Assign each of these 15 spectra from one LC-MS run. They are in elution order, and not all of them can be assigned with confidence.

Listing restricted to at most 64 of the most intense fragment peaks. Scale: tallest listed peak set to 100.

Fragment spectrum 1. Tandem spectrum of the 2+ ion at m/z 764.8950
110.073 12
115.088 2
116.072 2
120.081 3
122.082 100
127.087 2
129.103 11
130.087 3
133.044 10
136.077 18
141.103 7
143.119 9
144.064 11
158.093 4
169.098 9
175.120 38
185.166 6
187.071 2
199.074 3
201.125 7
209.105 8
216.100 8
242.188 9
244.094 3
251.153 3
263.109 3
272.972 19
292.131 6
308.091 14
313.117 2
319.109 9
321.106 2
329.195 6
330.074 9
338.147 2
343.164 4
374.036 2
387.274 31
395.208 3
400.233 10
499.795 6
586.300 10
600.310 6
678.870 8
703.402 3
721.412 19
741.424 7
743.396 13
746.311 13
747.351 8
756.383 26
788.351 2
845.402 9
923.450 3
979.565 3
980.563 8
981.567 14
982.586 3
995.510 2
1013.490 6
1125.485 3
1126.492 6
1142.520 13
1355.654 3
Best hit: [+43.0058]-ESAAETRPAADVIR
Probability: 0.40
Identified fragments: y1 = 175.12, y3 = 387.27, precursor-NH3++ = 756.38, y9-NH3 = 981.57, b11 = 1142.52, y9-H2O = 980.56, y13++ = 678.87, y7 = 741.42, y9++ = 499.80, y1-NH3 = 158.09, b11-NH3 = 1125.49, b3-H2O = 313.12, b7 = 788.35

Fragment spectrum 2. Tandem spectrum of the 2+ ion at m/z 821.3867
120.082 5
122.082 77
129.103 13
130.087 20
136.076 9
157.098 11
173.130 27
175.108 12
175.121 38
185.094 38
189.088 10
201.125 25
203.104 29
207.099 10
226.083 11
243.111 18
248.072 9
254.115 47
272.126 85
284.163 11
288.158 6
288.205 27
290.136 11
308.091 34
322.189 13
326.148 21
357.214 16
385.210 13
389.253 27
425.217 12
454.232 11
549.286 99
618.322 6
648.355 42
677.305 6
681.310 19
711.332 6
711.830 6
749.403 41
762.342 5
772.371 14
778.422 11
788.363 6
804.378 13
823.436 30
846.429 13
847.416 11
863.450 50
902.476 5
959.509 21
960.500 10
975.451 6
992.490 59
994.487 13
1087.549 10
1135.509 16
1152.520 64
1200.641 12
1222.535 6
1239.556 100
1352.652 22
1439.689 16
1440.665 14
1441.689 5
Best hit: TTSLSC[+57.0215]ENTVC[+57.0215]TLR
Probability: 0.99
Molecular formula: C64H112N20O26S2
Calculated monoisotopic mass: 1640.7498 Da
Protein: Microplusin preprotein-like (Q4PMP5)
Residues the ladder does not order: none
Identified fragments: y10 = 1239.56, y4 = 549.29, b3-H2O = 272.13, y9 = 1152.52, y8 = 992.49, y7 = 863.45, y5 = 648.36, y6 = 749.40, y1 = 175.12, b2-H2O = 185.09, b2 = 203.10, y3 = 389.25, int SL-CO = 173.13, y2 = 288.21, int SL = 201.13, y11 = 1352.65, y9-NH3 = 1135.51, y12 = 1439.69, y7-NH3 = 846.43, b4-H2O = 385.21, a2 = 175.11, b3 = 290.14, int TS = 189.09, int SC[+57.0215] = 248.07, y12-NH3++ = 711.83, int SLS = 288.16, y10-NH3 = 1222.54, y12-H2O++ = 711.33, y13-NH3++ = 762.34

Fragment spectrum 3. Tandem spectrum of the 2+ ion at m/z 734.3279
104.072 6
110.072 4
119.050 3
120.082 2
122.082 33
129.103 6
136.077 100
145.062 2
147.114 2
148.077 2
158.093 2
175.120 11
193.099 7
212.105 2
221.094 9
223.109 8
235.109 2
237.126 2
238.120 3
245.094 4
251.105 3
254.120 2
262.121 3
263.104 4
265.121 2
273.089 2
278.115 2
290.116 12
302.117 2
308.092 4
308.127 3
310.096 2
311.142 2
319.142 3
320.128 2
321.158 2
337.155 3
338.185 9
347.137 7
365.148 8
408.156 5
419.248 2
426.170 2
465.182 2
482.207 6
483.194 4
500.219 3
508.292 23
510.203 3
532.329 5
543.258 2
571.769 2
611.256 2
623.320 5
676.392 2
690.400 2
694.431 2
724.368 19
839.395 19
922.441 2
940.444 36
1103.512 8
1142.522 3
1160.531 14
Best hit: GSYGYTDTN[+0.9840]GIYR
Probability: 0.99
Molecular formula: C64H90N16O24
Calculated monoisotopic mass: 1466.6314 Da
Residues the ladder does not order: G1-S2, G10-I11
Identified fragments: Y immonium = 136.08, y8 = 940.44, y4 = 508.29, y6 = 724.37, y7 = 839.40, y10 = 1160.53, b3-H2O = 290.12, y1 = 175.12, int YG = 221.09, y2 = 338.19, y9 = 1103.51, int SY-CO = 223.11, b4 = 365.15, b4-H2O = 347.14, int YG-CO = 193.10, y5 = 623.32, a4 = 337.16, y10-H2O = 1142.52, b5-H2O = 510.20, int SY = 251.11, b3 = 308.13, b2 = 145.06, y10-H2O++ = 571.77, y1-NH3 = 158.09, y2-NH3 = 321.16, y9-H2O++ = 543.26, y8-H2O = 922.44, int YT-CO = 237.13, b6-H2O = 611.26, int YT = 265.12

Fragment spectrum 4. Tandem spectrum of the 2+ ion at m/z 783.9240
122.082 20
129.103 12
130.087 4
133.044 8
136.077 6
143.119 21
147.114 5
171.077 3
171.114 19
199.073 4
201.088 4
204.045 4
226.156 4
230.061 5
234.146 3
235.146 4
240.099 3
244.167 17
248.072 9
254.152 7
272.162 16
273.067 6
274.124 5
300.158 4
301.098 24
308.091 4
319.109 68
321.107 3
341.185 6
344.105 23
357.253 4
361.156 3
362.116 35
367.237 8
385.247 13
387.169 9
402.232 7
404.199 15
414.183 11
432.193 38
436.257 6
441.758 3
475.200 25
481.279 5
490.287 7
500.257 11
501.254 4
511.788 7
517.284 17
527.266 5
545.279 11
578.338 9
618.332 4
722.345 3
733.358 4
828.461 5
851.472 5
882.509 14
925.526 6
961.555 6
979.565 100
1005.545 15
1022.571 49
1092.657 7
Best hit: C[+57.0215]SALLPPPGTK[+43.0058]PTGK
Probability: 0.75
Identified fragments: b3 = 319.11, y10 = 1022.57, b4 = 432.19, b3-H2O = 301.10, a5 = 517.28, int SAL = 272.16, a4 = 404.20, y10-NH3 = 1005.55, int SALL = 385.25, y1-H2O = 129.10, b4-H2O = 414.18, b5 = 545.28, b2 = 248.07, a1 = 133.04, int SAL-H2O = 254.15, y10++ = 511.79, y1 = 147.11, b2-H2O = 230.06, y8 = 828.46, b5-H2O = 527.27, y1-NH3 = 130.09

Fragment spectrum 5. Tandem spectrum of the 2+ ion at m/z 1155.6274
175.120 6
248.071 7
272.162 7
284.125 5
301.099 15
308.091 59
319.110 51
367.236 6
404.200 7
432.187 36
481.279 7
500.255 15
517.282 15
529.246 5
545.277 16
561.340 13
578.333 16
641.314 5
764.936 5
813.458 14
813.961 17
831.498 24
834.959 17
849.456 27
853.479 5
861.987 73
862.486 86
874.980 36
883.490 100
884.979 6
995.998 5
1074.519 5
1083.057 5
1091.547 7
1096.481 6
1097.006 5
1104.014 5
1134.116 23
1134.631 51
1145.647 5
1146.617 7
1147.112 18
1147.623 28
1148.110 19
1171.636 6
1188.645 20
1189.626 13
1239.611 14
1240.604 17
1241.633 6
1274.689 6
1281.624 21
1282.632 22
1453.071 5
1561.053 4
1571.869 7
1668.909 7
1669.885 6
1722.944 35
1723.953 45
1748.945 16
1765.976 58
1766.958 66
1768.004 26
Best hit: unidentified

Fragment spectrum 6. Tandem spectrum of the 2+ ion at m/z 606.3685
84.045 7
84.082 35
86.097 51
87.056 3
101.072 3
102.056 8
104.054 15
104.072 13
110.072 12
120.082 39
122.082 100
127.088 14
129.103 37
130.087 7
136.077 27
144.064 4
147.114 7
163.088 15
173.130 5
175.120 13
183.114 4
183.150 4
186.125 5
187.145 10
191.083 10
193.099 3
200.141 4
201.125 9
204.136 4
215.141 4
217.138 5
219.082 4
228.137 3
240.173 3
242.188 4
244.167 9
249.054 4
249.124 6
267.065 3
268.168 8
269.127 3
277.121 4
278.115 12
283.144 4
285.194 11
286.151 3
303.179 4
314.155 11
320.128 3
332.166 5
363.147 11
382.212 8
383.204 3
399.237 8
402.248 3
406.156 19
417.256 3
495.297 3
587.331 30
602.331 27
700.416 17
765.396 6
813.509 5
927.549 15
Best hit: [+43.0058]-LKNLLGQVQR
Probability: 0.65
Could also be: LK[+43.0058]NLLGQVQR [0.25]
The site of the modification is ambiguous.
Protein: Hemelipoglycoprotein, putative (IscW_ISCW021709, B7Q406)
Identified fragments for the leading candidate: L/I immonium = 86.10, a1 = 129.10, K-NH3 immonium = 84.08, y5 = 587.33, y6 = 700.42, y8 = 927.55, y1 = 175.12, b2 = 285.19, b2-NH3 = 268.17, b3-NH3 = 382.21, b3 = 399.24, Q-NH3 immonium = 84.05, y2 = 303.18, N immonium = 87.06, y3 = 402.25, Q immonium = 101.07, b4-NH3 = 495.30, y2-NH3 = 286.15

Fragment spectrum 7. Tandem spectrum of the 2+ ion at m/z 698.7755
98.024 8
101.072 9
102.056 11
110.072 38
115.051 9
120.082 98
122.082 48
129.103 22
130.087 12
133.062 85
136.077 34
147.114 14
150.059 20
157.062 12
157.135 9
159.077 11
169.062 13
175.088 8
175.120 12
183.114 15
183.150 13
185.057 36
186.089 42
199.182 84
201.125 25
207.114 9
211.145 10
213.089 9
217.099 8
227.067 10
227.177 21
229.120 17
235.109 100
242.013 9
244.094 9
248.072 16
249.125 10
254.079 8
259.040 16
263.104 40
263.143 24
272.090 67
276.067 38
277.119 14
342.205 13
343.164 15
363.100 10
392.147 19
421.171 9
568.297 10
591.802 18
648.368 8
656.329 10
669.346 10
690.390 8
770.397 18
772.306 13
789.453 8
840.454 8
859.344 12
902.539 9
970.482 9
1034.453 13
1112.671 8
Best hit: DC[+57.0215]SPNEHFM[+15.9949]IM
Probability: 0.45
Identified fragments: F immonium = 120.08, b2 = 276.07, H immonium = 110.07, y2 = 263.14, y1 = 150.06, a2 = 248.07, y8 = 1034.45, E immonium = 102.06, b3 = 363.10

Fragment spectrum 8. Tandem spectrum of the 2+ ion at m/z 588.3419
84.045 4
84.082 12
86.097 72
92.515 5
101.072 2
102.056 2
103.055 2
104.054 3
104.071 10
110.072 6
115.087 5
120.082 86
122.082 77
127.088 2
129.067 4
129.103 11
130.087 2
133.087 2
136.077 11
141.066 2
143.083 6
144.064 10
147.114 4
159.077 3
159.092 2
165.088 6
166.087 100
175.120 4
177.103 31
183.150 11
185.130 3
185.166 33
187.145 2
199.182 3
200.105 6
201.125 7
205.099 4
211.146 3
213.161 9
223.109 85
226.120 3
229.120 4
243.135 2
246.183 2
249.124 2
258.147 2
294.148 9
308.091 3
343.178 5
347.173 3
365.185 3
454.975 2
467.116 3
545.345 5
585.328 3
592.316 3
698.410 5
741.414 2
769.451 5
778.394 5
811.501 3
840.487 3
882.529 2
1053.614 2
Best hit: LVDKELIAAGF
Probability: 0.99
Molecular formula: C55H90N12O16
Calculated monoisotopic mass: 1174.6598 Da
Residues the ladder does not order: L1-V2, D3-E5
Identified fragments: y1 = 166.09, F immonium = 120.08, y2 = 223.11, L/I immonium = 86.10, a2 = 185.17, K-NH3 immonium = 84.08, b2 = 213.16, y3 = 294.15, int AA = 143.08, int AAG = 200.11, b6 = 698.41, int AA-CO = 115.09, int AG = 129.07, y2-H2O = 205.10, E-H2O immonium = 84.05, y4 = 365.19, int IA = 185.13, b7 = 811.50, y4-H2O = 347.17, b5 = 585.33, int AG-CO = 101.07, E immonium = 102.06, int KE = 258.15, int EL = 243.14, b8 = 882.53

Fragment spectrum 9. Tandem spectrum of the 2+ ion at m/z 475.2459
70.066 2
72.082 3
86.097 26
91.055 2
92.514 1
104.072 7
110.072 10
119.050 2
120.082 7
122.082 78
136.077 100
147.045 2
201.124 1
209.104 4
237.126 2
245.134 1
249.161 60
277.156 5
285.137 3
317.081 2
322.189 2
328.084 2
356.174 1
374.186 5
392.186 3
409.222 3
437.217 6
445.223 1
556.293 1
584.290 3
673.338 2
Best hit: YLDLAHFA
Probability: 0.80
Identified fragments: Y immonium = 136.08, a2 = 249.16, L/I immonium = 86.10, H immonium = 110.07, F immonium = 120.08, int DLAH = 437.22, b2 = 277.16, y3 = 374.19, int AH = 209.10, int HF = 285.14, b3 = 392.19, y6 = 673.34, int LAH = 322.19, y2 = 237.13, y4 = 445.22, y3-H2O = 356.17

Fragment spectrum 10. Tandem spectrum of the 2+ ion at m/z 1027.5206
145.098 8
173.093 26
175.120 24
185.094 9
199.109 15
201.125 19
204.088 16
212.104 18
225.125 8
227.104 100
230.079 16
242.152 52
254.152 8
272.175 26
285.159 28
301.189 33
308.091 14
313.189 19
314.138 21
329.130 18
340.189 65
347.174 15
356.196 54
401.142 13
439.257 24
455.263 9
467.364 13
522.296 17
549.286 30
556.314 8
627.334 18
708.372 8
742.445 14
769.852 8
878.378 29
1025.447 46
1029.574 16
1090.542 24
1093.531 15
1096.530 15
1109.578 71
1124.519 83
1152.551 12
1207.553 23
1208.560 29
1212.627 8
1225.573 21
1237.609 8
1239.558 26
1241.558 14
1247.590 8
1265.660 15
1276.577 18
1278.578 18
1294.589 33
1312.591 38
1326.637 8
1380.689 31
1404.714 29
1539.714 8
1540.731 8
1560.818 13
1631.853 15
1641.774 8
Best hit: NDGNPATHAFVTSPELVTAL
Probability: 0.90
Molecular formula: C90H140N24O31
Calculated monoisotopic mass: 2053.0116 Da
Residues the ladder does not order: N1-D2, G3-N4, P5-A9, P14-E15, L16-L20
Identified fragments: b11 = 1124.52, int PEL = 340.19, b10 = 1025.45, b13 = 1312.59, b13-H2O = 1294.59, b12-H2O isotope = 1208.56, b9 = 878.38, int PELV = 439.26, b12-H2O = 1207.55, int SPE = 314.14, b12 = 1225.57, y10 = 1029.57, b2 = 230.08, a11 = 1096.53, y7 = 742.45, b4 = 401.14, b15++ = 769.85

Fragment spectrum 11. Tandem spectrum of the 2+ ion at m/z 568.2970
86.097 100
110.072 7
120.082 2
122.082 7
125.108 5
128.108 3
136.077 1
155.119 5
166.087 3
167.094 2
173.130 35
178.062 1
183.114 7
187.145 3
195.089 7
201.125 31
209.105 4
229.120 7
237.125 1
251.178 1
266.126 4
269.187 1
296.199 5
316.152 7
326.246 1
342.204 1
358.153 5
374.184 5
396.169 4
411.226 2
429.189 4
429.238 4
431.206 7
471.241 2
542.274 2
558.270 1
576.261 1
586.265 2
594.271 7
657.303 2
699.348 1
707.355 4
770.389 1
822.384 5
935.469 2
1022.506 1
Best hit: LSLDLYGHAF
Probability: 0.99
Molecular formula: C54H78N12O15
Calculated monoisotopic mass: 1134.5710 Da
Residues the ladder does not order: none
Identified fragments: L/I immonium = 86.10, a2 = 173.13, b2 = 201.13, int SLD = 316.15, y4 = 431.21, int LD = 229.12, int GH = 195.09, b2-H2O = 183.11, H immonium = 110.07, y5 = 594.27, y7 = 822.38, y3 = 374.18, b3-H2O = 296.20, int YGH = 358.15, y6 = 707.36, int GHA = 266.13, int HA = 209.11, int YGHA = 429.19, b4 = 429.24, y1 = 166.09, b4-H2O = 411.23, F immonium = 120.08, y8 = 935.47, int GH-CO = 167.09, int LYGH = 471.24, Y immonium = 136.08, y2 = 237.13, y9 = 1022.51, int LDL = 342.20

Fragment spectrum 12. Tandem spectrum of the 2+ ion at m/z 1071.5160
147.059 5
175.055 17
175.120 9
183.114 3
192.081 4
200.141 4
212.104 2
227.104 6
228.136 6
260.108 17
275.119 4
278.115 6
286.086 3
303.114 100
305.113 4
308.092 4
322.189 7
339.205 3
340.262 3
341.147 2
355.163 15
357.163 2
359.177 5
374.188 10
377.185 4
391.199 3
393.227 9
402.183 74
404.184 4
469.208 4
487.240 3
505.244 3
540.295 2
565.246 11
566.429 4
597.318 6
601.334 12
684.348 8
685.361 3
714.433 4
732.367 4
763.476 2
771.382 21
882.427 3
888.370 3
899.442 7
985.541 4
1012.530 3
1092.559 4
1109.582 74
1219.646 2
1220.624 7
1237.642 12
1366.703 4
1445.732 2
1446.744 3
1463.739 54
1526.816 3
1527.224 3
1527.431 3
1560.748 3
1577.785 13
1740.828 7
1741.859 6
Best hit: [+43.0058]-MQVYNPEQPLQSSGFAFR
Probability: 0.90
Molecular formula: C95H140N26O29S
Calculated monoisotopic mass: 2141.0000 Da
Residues the ladder does not order: P6-E7
Identified fragments: b2 = 303.11, y10 = 1109.58, b3 = 402.18, y13 = 1463.74, y7 = 771.38, b1 = 175.06, int PEQ = 355.16, y14 = 1577.79, y11 = 1237.64, b4 = 565.25, a3 = 374.19, y1 = 175.12, y3 = 393.23, y6 = 684.35, y8 = 899.44, y2 = 322.19, y11-NH3 = 1220.62, y5 = 597.32, int QV = 228.14, int YN = 278.12, int PE = 227.10, a1 = 147.06, int QV-CO = 200.14, int NPEQ = 469.21, int VYN = 377.19, y13++ = 732.37, a2 = 275.12, y10-NH3 = 1092.56, int QVYN = 505.24, b2-NH3 = 286.09, int QVY = 391.20, y14-NH3 = 1560.75, y13-H2O isotope = 1446.74, int QPL = 339.21, b7-NH3 = 888.37, y9 = 1012.53, int NPE = 341.15, y13-H2O = 1445.73, y4 = 540.30, int NP = 212.10

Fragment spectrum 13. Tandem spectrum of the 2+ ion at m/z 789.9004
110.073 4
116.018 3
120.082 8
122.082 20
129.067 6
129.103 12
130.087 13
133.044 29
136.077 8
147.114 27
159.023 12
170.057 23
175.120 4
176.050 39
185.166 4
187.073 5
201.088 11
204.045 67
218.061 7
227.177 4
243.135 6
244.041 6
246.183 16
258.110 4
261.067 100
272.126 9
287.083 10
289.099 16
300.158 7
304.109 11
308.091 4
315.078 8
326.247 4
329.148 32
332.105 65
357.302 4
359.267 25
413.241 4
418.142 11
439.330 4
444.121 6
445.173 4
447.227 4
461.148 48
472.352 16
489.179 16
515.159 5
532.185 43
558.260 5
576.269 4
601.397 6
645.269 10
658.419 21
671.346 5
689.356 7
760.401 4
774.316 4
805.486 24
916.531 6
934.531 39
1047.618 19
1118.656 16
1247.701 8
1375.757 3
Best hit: [+43.0058]-C[+57.0215]GAEAIEFGEILVK
Probability: 0.90
Molecular formula: C69H111N17O23S
Calculated monoisotopic mass: 1577.7759 Da
Protein: Putative salivary protein (8037993, Q4PN05)
Residues the ladder does not order: none
Identified fragments: b2 = 261.07, b1 = 204.05, b3 = 332.11, b4 = 461.15, b5 = 532.19, a1 = 176.05, y8 = 934.53, int GAEA = 329.15, C(cam) immonium = 133.04, y1 = 147.11, y3 = 359.27, y7 = 805.49, y6 = 658.42, y9 = 1047.62, y4 = 472.35, y10 = 1118.66, y2 = 246.18, y1-NH3 = 130.09, y1-H2O = 129.10, a3 = 304.11, int AE = 201.09, b6 = 645.27, int AEA = 272.13, F immonium = 120.08, y11 = 1247.70, int GEI = 300.16, y5 = 601.40, int GA = 129.07, int IE = 243.14, int GE = 187.07, int ILV = 326.25, int GAE = 258.11, int IEFG = 447.23, int IL = 227.18, b7 = 774.32, int GEIL = 413.24, y13 = 1375.76

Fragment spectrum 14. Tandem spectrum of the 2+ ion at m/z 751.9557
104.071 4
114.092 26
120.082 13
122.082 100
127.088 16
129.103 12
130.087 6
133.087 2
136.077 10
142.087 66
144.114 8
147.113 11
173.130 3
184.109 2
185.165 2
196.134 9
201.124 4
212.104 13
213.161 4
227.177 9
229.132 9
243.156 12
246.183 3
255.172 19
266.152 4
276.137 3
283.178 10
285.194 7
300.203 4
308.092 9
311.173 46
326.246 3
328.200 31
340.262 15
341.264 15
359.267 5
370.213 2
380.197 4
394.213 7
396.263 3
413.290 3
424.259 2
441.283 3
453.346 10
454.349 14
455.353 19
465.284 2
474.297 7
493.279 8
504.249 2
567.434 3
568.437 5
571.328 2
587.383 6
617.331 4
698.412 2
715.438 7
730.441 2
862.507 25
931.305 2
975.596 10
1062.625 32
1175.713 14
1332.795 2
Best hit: K[+43.0058]GVLSIFQLDLVK
Probability: 0.90
Molecular formula: C70H119N17O19
Calculated monoisotopic mass: 1501.8868 Da
Residues the ladder does not order: K1-G2
Identified fragments: b3-NH3 = 311.17, y9 = 1062.63, b3 = 328.20, y7 = 862.51, y10 = 1175.71, b2-NH3 = 212.10, F immonium = 120.08, y1-H2O = 129.10, y1 = 147.11, y8 = 975.60, b2 = 229.13, a1 = 144.11, y6 = 715.44, y4 = 474.30, y1-NH3 = 130.09, y5 = 587.38, y3 = 359.27, a3 = 300.20, b4 = 441.28, a4 = 413.29, y2 = 246.18, b4-NH3 = 424.26, int FQLD = 504.25, y6-NH3 = 698.41

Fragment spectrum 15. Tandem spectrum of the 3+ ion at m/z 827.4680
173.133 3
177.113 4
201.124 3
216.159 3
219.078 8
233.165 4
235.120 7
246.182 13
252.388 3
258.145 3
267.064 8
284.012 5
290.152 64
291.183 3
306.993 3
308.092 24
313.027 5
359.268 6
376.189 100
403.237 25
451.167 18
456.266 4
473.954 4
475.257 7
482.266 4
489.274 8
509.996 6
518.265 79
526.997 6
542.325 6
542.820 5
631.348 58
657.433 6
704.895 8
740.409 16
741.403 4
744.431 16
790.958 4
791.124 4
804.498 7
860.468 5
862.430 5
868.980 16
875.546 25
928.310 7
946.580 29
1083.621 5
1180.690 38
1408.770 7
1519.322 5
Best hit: [+43.0058]-VFLDLLSAVANNPHAAFGLQLVK
Probability: 0.90
Molecular formula: C115H182N30O31
Calculated monoisotopic mass: 2479.3587 Da
Protein: Putative vitellogenin-2 (A0A4D5RGL4)
Residues the ladder does not order: V1-F2, S7-V9, G18-Q20, V22-K23
Identified fragments: int FLD = 376.19, b4 = 518.27, b2 = 290.15, b5 = 631.35, y11 = 1180.69, y9 = 946.58, b3 = 403.24, y8 = 875.55, y17++ = 868.98, b6 = 744.43, y14++ = 740.41, y2 = 246.18, int FLDL = 489.27, y13++ = 704.90, y7 = 804.50, int PH = 235.12, y13 = 1408.77, y6 = 657.43, y3 = 359.27, y10++ = 542.33, y10 = 1083.62, y17-NH3++ = 860.47, int SAV = 258.15, int LS = 201.12

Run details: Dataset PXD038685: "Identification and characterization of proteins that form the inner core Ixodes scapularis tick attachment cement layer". Organisms in this study: Ixodes scapularis and Oryctolagus cuniculus. Sample details: extract: urea protein extract, trypsin digest. Peptides were generated by digestion with trypsin. Measurements were performed with Q Exactive HF as the instrument.